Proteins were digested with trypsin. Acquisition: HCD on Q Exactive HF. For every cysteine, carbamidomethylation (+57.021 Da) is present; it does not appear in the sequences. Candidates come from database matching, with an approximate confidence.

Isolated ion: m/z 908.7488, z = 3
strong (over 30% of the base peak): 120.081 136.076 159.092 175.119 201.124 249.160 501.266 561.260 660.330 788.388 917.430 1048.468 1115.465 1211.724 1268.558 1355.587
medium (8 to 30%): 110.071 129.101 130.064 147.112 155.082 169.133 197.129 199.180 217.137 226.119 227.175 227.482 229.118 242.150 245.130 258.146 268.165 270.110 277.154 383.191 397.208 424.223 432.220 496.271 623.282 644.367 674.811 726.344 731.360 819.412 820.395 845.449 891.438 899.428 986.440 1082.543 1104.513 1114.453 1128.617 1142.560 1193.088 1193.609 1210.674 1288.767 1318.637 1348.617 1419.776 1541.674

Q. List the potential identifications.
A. IYFAGTETATQWSGYMEGAVEAGER 0.99

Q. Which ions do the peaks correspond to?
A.
  788.388 y8
  917.430 y9
  159.092 Imm-W
  1048.468 y10
  1268.558 y12
  136.076 Imm-Y
  1355.587 y13
  201.124 internal-VE-CO
  660.330 y6
  561.260 y5
  249.160 a2
  120.081 Imm-F
  175.119 y1
  277.154 b2
  229.118 internal-VE
  432.220 y4
  731.360 y7
  1541.674 y14
  899.428 y9-H2O
  424.223 b3

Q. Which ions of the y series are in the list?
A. y1, y4, y5, y6, y7, y8, y9, y10, y12, y13 and y14.

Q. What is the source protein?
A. Amine oxidase [flavin-containing] A (MAOA, P21398), residues 430 to 454.

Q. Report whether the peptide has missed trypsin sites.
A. None.